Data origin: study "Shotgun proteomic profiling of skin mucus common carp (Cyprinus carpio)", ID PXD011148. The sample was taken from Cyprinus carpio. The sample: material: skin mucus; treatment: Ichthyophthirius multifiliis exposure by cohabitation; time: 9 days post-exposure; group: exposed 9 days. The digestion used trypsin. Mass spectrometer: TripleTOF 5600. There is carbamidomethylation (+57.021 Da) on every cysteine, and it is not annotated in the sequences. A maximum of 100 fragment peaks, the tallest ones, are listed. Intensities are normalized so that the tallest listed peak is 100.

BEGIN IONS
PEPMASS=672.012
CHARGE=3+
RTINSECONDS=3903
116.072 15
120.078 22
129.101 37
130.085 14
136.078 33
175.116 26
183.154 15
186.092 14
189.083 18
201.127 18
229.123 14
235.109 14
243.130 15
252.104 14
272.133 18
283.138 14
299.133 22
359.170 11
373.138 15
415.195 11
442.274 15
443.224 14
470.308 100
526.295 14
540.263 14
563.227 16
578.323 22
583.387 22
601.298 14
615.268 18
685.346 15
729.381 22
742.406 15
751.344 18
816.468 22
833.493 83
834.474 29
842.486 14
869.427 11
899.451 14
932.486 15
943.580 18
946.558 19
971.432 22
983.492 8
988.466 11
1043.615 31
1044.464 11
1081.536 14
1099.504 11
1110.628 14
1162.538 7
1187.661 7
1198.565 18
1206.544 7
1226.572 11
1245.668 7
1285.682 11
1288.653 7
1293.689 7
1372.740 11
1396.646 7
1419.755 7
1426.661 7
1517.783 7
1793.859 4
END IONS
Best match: STQTYSTSDPLYSIPVVR
How sure: 90%
PTMs: none; Formula: C89H140N22O31; Explained intensity: 33%; Stretches of unproven order: S1-T2, Q3-T7, S8-D9, Y12-S13, P15-V17
Marked peaks: 470.31: y4+ | 833.49: y7+ | 136.08: imm. Y | 1043.62: y9+ | 175.12: y1+ | 583.39: y5+ | 816.47: y7-NH3+ | 299.13: b3-H2O+ | 946.56: y8+ | 189.08: b2+ | 1245.67: y11+